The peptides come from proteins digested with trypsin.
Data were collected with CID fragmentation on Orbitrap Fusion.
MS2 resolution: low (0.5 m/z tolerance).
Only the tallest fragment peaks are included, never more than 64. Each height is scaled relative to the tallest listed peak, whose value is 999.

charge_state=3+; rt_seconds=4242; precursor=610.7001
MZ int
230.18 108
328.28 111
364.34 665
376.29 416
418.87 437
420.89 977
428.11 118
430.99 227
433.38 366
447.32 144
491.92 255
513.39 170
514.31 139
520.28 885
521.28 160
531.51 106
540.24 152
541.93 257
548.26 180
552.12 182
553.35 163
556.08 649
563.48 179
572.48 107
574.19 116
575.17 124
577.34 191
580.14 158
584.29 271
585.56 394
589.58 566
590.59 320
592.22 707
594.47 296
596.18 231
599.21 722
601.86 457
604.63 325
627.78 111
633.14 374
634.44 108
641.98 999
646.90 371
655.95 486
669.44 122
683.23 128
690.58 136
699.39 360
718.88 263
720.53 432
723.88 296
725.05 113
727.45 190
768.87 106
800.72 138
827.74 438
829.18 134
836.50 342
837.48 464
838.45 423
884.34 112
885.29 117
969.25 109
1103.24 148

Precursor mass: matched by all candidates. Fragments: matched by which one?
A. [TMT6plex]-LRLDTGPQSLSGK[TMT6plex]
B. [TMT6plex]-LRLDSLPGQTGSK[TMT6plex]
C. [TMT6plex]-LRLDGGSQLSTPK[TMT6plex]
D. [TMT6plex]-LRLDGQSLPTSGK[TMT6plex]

A fits best. A count of matched b and y ions gives 15 for A, 7 for B, 8 for C and 10 for D.

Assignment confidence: 0.99
Labelled peaks:
364.34 → b4(2+)
376.29 → y1
433.38 → y2
491.92 → b7(2+)
520.28 → y3
521.28 → y3 iso1
556.08 → b8(2+)
594.47 → b3-H2O
599.21 → b9(2+)
633.14 → y4
655.95 → b10(2+)
690.58 → b11-H2O(2+)
699.39 → b11(2+)
718.88 → b12-H2O(2+)
720.53 → y5
727.45 → b4